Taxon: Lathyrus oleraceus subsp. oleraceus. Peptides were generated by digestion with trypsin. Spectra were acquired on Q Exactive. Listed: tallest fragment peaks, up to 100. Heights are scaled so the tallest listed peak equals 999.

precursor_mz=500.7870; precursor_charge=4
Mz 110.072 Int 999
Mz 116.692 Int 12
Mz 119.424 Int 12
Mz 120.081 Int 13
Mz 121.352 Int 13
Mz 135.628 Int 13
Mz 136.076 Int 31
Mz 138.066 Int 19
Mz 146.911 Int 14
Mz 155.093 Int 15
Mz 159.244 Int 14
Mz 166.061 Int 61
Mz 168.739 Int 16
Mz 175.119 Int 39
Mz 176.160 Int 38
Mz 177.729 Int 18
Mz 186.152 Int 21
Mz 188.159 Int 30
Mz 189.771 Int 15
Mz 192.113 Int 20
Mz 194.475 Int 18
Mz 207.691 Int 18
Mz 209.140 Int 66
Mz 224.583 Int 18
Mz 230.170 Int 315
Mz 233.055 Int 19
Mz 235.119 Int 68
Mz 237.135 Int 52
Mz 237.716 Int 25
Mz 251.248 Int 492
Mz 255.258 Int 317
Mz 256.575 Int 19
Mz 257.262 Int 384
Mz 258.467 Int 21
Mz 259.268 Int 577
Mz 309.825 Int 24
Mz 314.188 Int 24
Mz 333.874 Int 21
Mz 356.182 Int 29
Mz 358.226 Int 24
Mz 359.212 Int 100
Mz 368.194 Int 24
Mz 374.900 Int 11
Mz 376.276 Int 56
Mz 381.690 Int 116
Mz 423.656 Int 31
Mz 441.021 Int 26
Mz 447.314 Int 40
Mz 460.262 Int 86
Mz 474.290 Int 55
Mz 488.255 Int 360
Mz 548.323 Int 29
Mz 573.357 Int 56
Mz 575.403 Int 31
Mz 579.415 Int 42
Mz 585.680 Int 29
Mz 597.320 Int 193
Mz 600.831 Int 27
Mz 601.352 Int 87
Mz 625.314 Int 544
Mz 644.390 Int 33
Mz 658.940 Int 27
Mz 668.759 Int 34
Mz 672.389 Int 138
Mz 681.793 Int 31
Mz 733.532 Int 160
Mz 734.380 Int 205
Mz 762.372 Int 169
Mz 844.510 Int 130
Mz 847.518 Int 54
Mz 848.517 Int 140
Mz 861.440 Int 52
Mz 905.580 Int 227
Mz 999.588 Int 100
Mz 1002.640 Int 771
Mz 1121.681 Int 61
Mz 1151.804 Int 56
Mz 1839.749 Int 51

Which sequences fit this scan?
(+229.16)-EEHHVHPGDK(+229.16)K(+229.16) (99%)

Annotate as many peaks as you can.
376.276 (y1) | 733.532 (y2) | 905.580 (y4) | 1002.640 (y5) | 359.212 (b1) | 488.255 (b2) | 625.314 (b3) | 762.372 (b4) | 381.690 (b4++) | 861.440 (b5) | 1121.681 (y6-H2O) | 460.262 (a2) | 597.320 (a3) | 734.380 (a4) | 209.140 (int HV-CO) | 235.119 (int HP) | 237.135 (int HV) | 110.072 (immonium H) | 230.170 (cleaved tag)

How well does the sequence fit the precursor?
Error in ppm: -0.9 (calculated m/z 500.7875).

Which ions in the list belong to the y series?
y1, y2, y4 and y5.

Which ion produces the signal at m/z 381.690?
You are looking at b4++ at m/z 381.690, which corresponds to the first 4 residues (EEHH), charge 2+.

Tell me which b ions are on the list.
b1, b2, b3, b4 and b5.